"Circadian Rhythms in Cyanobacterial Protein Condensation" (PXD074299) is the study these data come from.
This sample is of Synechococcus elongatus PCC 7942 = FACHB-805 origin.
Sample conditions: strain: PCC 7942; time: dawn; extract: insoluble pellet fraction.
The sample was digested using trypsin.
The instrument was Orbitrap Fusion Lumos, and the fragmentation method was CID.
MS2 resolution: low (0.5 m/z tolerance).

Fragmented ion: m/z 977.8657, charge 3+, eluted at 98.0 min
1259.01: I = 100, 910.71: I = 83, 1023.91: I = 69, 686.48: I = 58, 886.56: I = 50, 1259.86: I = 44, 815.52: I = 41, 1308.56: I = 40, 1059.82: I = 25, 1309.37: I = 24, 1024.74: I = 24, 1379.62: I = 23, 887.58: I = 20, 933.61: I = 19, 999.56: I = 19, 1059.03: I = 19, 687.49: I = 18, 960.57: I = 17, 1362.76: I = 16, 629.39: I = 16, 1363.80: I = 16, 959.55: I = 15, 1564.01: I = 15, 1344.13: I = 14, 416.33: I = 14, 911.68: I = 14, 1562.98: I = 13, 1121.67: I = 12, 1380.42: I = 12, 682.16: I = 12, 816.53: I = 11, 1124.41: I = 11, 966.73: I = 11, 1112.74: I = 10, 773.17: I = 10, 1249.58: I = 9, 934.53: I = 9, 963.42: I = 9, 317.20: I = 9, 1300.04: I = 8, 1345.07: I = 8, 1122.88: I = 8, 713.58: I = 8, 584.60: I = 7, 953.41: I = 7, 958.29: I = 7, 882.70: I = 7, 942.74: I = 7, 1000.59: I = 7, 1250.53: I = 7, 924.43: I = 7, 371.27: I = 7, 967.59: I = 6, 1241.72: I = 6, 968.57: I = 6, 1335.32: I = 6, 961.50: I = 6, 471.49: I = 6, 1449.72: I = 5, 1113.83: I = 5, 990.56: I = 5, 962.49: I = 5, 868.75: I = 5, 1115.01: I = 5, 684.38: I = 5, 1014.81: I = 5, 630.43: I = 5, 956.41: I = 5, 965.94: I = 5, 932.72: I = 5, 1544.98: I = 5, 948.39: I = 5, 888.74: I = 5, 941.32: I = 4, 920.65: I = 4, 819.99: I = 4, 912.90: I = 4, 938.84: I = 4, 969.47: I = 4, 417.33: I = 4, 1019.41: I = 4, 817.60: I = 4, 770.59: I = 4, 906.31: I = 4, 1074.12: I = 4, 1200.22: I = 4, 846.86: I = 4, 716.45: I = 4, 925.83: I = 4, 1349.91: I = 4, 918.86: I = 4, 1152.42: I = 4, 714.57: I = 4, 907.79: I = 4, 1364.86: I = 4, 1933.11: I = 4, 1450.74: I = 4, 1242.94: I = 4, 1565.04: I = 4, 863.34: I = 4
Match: (tmt)-QLIEGYGMQLSIQELIAEGNVVAAR
Probability: 0.99
Alternatives: n/a
Formula: C126[13C]4H216N33[15N]O40S
Theoretical neutral mass: 2930.5738 Da
Mass error: +0.5 ppm
Matched intensity: 67%
Observed mass: 2930.575 Da
Stretches of unproven order: Q1-L2, Q9-L10, N20-V21
Assigned peaks: 317.20 is y3; 416.33 is y4; 417.33 is y4 isotope; 471.49 is b2; 584.60 is b3; 629.39 is y6; 630.43 is y6 isotope; 682.16 is b10++; 686.48 is y7; 687.49 is y7 isotope; 713.58 is b4; 714.57 is b4 isotope; 770.59 is b5; 773.17 is b12-H2O++; 815.52 is y8; 816.53 is y8 isotope; 886.56 is y9; 887.58 is y9 isotope; 906.31 is y17++; 910.71 is b14++; 933.61 is b6; 934.53 is b6 isotope; 990.56 is b7; 999.56 is y10; 1000.59 is y10 isotope; 1014.81 is b16-H2O++; 1023.91 is b16++; 1059.03 is b17++; 1112.74 is y11; 1113.83 is y11 isotope; 1121.67 is b8; 1152.42 is b19++; 1200.22 is b20-H2O++; 1241.72 is y12; 1249.58 is b9 or b21-H2O++; 1259.01 is b21++; 1308.56 is b22++; 1344.13 is b23++; 1362.76 is b10; 1363.80 is b10 isotope; 1379.62 is b24++; 1449.72 is b11; 1450.74 is b11 isotope; 1544.98 is b12-H2O; 1562.98 is b12; 1564.01 is b12 isotope; 1933.11 is b15